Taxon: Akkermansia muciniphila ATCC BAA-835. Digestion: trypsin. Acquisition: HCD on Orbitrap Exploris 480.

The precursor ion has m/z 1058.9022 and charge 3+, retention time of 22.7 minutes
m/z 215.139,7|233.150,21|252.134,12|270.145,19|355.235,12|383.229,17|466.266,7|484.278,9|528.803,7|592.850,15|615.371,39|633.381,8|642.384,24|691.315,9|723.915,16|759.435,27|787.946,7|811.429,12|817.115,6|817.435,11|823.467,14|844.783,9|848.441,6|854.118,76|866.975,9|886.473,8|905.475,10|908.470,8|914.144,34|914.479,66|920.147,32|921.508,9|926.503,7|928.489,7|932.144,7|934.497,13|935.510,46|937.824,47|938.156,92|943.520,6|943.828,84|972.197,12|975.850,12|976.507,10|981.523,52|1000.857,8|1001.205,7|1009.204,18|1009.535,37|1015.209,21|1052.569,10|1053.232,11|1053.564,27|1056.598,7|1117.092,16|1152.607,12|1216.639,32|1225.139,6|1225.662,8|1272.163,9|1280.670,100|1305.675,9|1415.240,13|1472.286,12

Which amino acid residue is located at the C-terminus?
Residue: leucine or isoleucine (L/I).

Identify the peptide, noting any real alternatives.
* LGRQQMTKLKVYAGASHPHEAQQPTAITL - 0.99

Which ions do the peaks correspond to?
y2 = 233.150; y6 = 615.371; y12 = 1305.675; b8 = 943.520; b9 = 1056.598; b9++ = 528.803; b10++ = 592.850; b11++ = 642.384; b12++ = 723.915; b13++ = 759.435; b14++ = 787.946; b15++ = 823.467; b16++ = 866.975; b17++ = 935.510; b19++ = 1052.569; b20++ = 1117.092; b21++ = 1152.607; b22++ = 1216.639; b23++ = 1280.670; b26++ = 1415.240; y2-H2O = 215.139; y10-H2O = 1053.564; b11-H2O++ = 633.381; b23-NH3++ = 1272.163; precursor-NH3+++ = 1053.232; int. PTA-H2O = 252.134; int. PTA = 270.145; int. PTAI = 383.229; int. PTAIT = 484.278; int. PHEAQQ = 691.315

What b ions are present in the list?
b8, b9, b10, b11, b12, b13, b14, b15, b16, b17, b19, b20, b21, b22, b23 and b26.